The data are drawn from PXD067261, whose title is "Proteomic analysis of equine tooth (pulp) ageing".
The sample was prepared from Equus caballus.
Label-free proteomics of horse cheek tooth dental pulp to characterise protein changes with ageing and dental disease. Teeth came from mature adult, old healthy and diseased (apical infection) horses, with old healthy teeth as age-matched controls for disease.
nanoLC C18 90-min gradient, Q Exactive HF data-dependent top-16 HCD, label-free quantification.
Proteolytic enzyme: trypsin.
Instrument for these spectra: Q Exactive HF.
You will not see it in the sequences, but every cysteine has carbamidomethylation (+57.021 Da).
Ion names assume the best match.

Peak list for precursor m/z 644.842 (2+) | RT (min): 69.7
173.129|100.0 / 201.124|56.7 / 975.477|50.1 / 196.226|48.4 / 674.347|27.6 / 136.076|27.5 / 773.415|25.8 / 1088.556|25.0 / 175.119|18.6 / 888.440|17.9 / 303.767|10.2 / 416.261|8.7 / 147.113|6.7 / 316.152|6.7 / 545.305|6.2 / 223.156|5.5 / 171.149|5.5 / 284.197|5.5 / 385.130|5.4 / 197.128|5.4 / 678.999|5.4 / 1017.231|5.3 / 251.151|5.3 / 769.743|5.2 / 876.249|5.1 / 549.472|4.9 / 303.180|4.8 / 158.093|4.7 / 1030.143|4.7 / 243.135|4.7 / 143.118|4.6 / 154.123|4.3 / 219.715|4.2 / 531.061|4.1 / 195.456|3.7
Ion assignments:
mz,ion
173.129,a2+
201.124,b2+
975.477,y9+
674.347,y6+
773.415,y7+
1088.556,y10+
175.119,y1+
888.440,y8+
416.261,y4+
316.152,internal-LSD
545.305,y5+
303.180,y3+
158.093,y1-NH3+
243.135,internal-EL
Candidate sequences:
* SLLSDVEELAGR (confidence 99%)
Elemental formula: C54H93N15O21 | Theoretical neutral mass: 1287.6670 Da | Share of listed intensity explained: 67% | Bonds covered: 9 of 11 | Source protein: Laminin subunit alpha-4 (LAMA4, F6ZDJ2) | Residues: 352-363 | Protein's organism: Equus caballus | Precursor neutral mass: 1287.669 Da | Order not shown by the fragments: S1-L2, A10-G11